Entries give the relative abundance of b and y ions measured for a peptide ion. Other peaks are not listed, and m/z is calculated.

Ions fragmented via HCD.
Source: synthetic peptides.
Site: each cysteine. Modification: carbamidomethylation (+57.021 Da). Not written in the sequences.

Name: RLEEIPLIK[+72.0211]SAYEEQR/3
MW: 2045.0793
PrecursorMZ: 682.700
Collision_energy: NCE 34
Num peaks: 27
175.119 14 y1
303.178 17 y2
321.184 2 b5^2
362.667 1 y5^2
369.711 8 b6^2
399.235 3 b3
426.253 1 b7^2
432.220 13 y3
528.278 24 b4
541.759 3 y8^2
561.263 17 y4
582.853 1 b9^2
641.362 61 b5
703.370 1 y11^2
724.326 42 y5
738.414 3 b6
795.363 35 y6
851.499 73 b7
882.395 100 y7
964.583 49 b8
1082.511 46 y8
1164.699 6 b9
1195.595 14 y9
1251.731 1 b10
1308.679 3 y10
1322.768 2 b11
1405.732 2 y11

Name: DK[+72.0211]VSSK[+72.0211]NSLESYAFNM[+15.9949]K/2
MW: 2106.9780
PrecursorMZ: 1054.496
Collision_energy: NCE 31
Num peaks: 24
147.113 9 y1
294.148 7 y2
316.150 100 b2
408.191 27 y3
415.219 53 b3
502.251 14 b4
555.260 22 y4
626.297 29 y5
777.370 1 b13^2
789.360 13 y6
876.392 20 y7
896.925 1 y15^2
903.442 7 b7
981.443 11 b16^2
990.474 7 b8
996.983 2 y16^2
1005.435 17 y8
1118.519 7 y9
1205.551 9 y10
1319.594 17 y11
1519.710 7 y12
1606.742 5 y13
1693.774 13 y14
1792.842 6 y15

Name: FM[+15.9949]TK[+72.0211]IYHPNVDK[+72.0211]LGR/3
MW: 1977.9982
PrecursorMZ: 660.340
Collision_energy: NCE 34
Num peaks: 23
175.119 8 y1
232.140 3 y2
295.111 14 b2
345.224 4 y3
396.159 3 b3
485.769 21 y8^2
545.341 18 y4
554.299 12 y9^2
596.275 1 b4
635.831 7 y10^2
660.367 20 y5
692.373 9 y11^2
709.359 1 b5
759.436 9 y6
792.431 15 y12^2
842.954 30 y13^2
873.479 15 y7
916.472 3 y14^2
970.532 100 y8
1106.534 1 b8
1107.591 18 y9
1270.654 14 y10
1383.738 4 y11

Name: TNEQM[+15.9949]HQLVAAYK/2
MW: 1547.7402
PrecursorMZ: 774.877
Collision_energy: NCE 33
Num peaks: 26
147.113 71 y1
216.098 49 b2
310.176 100 y2
345.140 29 b3
381.213 51 y3
443.180 6 b7^2
452.250 81 y4
473.199 14 b4
499.722 18 b8^2
538.781 5 y9^2
549.256 16 b9^2
551.319 24 y5
584.774 5 b10^2
620.234 4 b5
664.403 28 y6
667.332 9 y11^2
757.293 12 b6
792.461 24 y7
885.352 25 b7
929.520 39 y8
998.436 35 b8
1076.556 9 y9
1097.504 26 b9
1168.542 18 b10
1239.579 24 b11
1402.642 4 b12

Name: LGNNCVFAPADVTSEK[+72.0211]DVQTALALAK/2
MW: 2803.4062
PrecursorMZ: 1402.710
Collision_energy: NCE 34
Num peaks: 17
147.113 20 y1
218.150 64 y2
285.156 38 b3
331.234 53 y3
399.199 88 b4
402.271 100 y4
515.355 76 y5
586.392 48 y6
687.440 76 y7
815.499 71 y8
914.567 70 y9
973.456 15 b9
1029.594 39 y10
1229.710 50 y11
1445.785 22 y13
1546.832 40 y14
1929.017 73 y18

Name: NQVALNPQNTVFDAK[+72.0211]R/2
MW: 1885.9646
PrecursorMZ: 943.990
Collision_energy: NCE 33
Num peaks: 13
175.119 36 y1
446.272 13 y3
561.299 5 y4
708.367 8 y5
773.405 14 y13^2
807.436 8 y6
908.484 5 y7
1022.527 8 y8
1150.585 5 y9
1247.638 100 y10
1361.681 35 y11
1474.765 16 y12
1545.802 11 y13

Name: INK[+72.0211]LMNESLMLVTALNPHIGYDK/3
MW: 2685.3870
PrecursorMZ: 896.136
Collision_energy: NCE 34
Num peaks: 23
147.113 21 y1
228.134 26 b2
262.140 12 y2
366.687 6 y6^2
428.250 100 b3
482.225 35 y4
501.750 6 b8^2
541.334 8 b4
595.309 36 y5
664.354 7 y12^2
672.375 10 b5
732.367 26 y6
829.420 97 y7
943.463 30 y8
1002.492 11 b8
1056.547 26 y9
1115.577 16 b9
1127.584 28 y10
1228.632 72 y11
1246.617 7 b10
1327.700 40 y12
1440.785 26 y13
1571.825 20 y14

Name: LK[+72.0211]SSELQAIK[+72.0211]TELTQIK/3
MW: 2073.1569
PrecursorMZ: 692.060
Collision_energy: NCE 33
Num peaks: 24
147.113 20 y1
201.123 4 b3^2
260.197 17 y2
309.161 2 b5^2
314.207 36 b2
365.703 16 b6^2
388.255 12 y3
401.239 12 b3
429.732 13 b7^2
465.251 10 b8^2
489.303 36 y4
516.800 8 y8^2
573.342 10 y9^2
602.387 28 y5
617.314 65 b5
730.398 27 b6
731.430 35 y6
832.477 100 y7
858.457 13 b7
929.494 36 b8
1032.594 74 y8
1042.578 12 b9
1145.678 22 y9
1216.715 15 y10

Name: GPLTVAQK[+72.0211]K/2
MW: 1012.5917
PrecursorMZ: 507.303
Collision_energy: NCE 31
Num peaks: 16
147.113 25 y1
155.081 100 b2
268.166 18 b3
347.229 25 y2
369.213 11 b4
430.266 1 y7^2
468.282 7 b5
475.287 9 y3
478.792 4 y8^2
539.319 3 b6
546.325 62 y4
645.393 35 y5
667.377 3 b7
746.441 59 y6
859.525 22 y7
867.493 1 b8

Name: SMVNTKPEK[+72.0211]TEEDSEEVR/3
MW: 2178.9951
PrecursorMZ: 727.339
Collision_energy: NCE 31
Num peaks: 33
175.119 32 y1
219.080 100 b2
274.187 20 y2
310.156 4 y5^2
318.148 14 b3
403.230 10 y3
432.191 2 y7^2
432.191 2 b4
532.273 7 y4
533.239 7 b5
547.236 2 y9^2
619.305 29 y5
647.294 6 y10^2
659.321 1 b11^2
661.334 1 b6
734.332 34 y6
760.342 26 y12^2
781.356 1 b13^2
824.389 14 y13^2
824.872 12 b14^2
863.374 31 y7
874.913 9 y14^2
887.429 1 b8
931.934 35 y15^2
981.469 35 y16^2
992.417 18 y8
1046.989 2 y17^2
1087.545 1 b9
1093.464 27 y9
1293.580 2 y10
1317.635 1 b11
1422.623 2 y11
1519.676 32 y12

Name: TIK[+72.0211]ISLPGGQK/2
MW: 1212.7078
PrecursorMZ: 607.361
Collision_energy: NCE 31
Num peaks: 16
147.113 11 y1
215.139 100 b2
275.171 2 y2
332.193 4 y3
389.214 4 y4
415.255 31 b3
486.267 74 y5
500.295 20 y9^2
528.339 1 b4
534.308 1 b10^2
599.351 15 y6
615.371 2 b5
686.383 66 y7
728.455 2 b6
799.467 53 y8
999.583 40 y9